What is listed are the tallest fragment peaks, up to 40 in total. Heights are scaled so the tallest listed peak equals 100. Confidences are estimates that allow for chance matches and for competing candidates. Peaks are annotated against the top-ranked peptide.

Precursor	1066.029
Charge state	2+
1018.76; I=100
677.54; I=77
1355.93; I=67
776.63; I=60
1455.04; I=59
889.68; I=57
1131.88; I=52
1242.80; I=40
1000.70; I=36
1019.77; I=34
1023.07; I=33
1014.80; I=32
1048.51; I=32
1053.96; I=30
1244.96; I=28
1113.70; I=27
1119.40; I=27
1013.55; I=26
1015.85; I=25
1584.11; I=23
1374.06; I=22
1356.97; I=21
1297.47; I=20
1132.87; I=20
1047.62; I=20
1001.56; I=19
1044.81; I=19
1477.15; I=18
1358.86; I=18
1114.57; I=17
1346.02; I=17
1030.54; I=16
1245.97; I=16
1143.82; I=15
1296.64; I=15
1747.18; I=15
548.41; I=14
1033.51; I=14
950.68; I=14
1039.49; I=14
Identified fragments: 548.41 [y(4)], 677.54 [y(5) +E], 776.63 [y(6) +V], 889.68 [y(7) +L], 1018.76 [y(8) +E], 1131.88 [y(9) +L], 1244.96 [y(10) +L], 1374.06 [y(11) +E], 1747.18 [y(14) +EDE], 1000.70 [b(9)], 1113.70 [b(10) +L], 1242.80 [b(11) +E], 1355.93 [b(12) +L], 1455.04 [b(13) +V], 1584.11 [b(14) +E], 1001.56 [b(9) 13C], 1019.77 [y(8) 13C], 1114.57 [b(10) 13C], 1132.87 [y(9) 13C], 1245.97 [y(10) 13C]
Interpretation: VDAVEDEELLELVEMELR (firm)
Bonds covered: 9 of 17
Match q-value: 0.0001
Taxon: Selaginella moellendorffii
Stretches of unproven order: V1-V4, E5-E7, M15-R18

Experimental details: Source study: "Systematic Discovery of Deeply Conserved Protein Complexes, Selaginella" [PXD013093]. The sample originates from Selaginella moellendorffii. Experimental condition: run type: fraction series; material: green tissue; extract: native protein extract, size exclusion chromatography; fraction: SEC fraction 26. Cleavage enzyme: trypsin. Run on Orbitrap Fusion Lumos. Fragment m/z values are accurate only to about 0.5.